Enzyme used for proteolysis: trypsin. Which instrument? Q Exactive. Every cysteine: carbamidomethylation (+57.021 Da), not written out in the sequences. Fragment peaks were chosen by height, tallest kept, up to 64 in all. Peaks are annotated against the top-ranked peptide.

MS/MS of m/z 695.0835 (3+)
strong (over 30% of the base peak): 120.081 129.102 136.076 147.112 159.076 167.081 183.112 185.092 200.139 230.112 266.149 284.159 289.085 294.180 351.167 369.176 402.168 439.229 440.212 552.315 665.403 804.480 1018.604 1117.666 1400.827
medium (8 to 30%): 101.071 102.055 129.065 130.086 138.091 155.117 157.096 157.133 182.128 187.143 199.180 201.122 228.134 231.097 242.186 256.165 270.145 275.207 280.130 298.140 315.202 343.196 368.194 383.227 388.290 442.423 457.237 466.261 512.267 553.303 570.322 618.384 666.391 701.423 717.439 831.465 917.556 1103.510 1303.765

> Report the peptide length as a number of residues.
Its length is 20 residues.

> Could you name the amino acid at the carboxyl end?
K = lysine.

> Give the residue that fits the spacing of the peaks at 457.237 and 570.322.
That is a gap of 113.085, so it matches leucine or isoleucine (L/I) (residue mass 113.084).

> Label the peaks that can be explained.
147.112	y1
275.207	y2
388.290	y3
618.384	y5
717.439	y6
804.480	y7
917.556	y8
1018.604	y9
1117.666	y10
1303.765	y12
1400.827	y13
228.134	b2
457.237	b5
570.322	b6
129.102	y1-H2O
130.086	y1-NH3
298.140	b3-NH3
368.194	b4-H2O
369.176	b4-NH3
439.229	b5-H2O
440.212	b5-NH3
552.315	b6-H2O
553.303	b6-NH3
665.403	b7-H2O
666.391	b7-NH3
101.071	a1
200.139	a2
157.096	int(PS-CO)
159.076	int(SA)
167.081	int(PS-H2O)
183.112	int(VT-H2O)
185.092	int(PS)
201.122	int(VT)
230.112	int(SAA)
231.097	int(TE)
242.186	int(IK)
256.165	int(AAI)
266.149	int(PSV-H2O)
284.159	int(PSV)
343.196	int(SAAI)
383.227	int(PSVV)
102.055	immonium E

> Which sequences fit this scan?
{"QVSAAILPSVVTLSVTEIKK": 0.99}

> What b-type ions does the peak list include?
b2, b5 and b6.

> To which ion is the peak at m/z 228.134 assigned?
m/z 228.134 is labelled b2, which refers to the first 2 residues (QV), charge 1+.